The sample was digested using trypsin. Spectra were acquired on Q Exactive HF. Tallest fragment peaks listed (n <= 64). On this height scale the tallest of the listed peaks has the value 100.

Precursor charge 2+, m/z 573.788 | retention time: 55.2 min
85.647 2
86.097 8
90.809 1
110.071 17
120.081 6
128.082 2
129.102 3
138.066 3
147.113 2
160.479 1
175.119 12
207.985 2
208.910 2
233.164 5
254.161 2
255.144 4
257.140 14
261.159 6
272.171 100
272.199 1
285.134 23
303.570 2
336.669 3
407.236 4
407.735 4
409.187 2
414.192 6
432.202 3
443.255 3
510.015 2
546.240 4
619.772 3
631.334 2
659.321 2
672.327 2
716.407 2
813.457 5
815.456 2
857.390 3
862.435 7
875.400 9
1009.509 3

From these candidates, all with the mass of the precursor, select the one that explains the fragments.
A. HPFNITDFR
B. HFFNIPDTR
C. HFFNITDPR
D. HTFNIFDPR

C, which is HFFNITDPR.

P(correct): 0.99
Interpreted peaks: L/I immonium at 86.097 | H immonium at 110.071 | F immonium at 120.081 | y_1 at 175.119 | y_2-H2O at 254.161 | y_2-NH3 at 255.144 | a_2 at 257.140 | y_2 at 272.171 | b_2 at 285.134 | internal FFN at 409.187 | b_3-H2O at 414.192 | b_3 at 432.202 | b_4 at 546.240 | a_5 at 631.334 | b_5 at 659.321 | b_7-H2O at 857.390 | y_7 at 862.435 | b_7 at 875.400 | y_8 at 1009.509